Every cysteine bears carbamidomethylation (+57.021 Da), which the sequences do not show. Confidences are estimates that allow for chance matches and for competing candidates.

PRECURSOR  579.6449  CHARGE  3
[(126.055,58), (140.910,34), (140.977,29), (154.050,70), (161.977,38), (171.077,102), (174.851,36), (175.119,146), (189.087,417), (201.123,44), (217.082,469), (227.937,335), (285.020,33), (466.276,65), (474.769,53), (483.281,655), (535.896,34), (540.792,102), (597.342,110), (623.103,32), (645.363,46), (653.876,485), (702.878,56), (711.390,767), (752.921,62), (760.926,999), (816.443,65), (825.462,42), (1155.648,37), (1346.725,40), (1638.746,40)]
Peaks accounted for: [(760.926, "y12++"), (711.390, "y11++"), (483.281, "y7++"), (653.876, "y10++"), (217.082, "b2+"), (189.087, "a2+"), (175.119, "y1+"), (597.342, "y9++"), (540.792, "y8++"), (816.443, "y13-H2O++"), (466.276, "y3+"), (702.878, "y11-NH3++"), (474.769, "y7-NH3++"), (645.363, "y10-NH3++")]
Sequence: SEVDLLDIRTEYKR
Confidence in the match: high
Modified residues: none; Elemental formula: C75H125N21O26; Precursor error: +1.4 ppm; Intensity explained: 81%; Residues whose order the peaks leave open: S1-E2, I8-E11, Y12-K13

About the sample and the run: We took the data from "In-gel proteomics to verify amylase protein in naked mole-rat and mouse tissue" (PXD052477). Species in the dataset: Mus musculus and Heterocephalus glaber. Recorded for this sample: extract: in-gel tryptic digest. Peptides were produced with trypsin as the protease. Peptides were fragmented with HCD and the spectra were recorded on Orbitrap Exploris 480.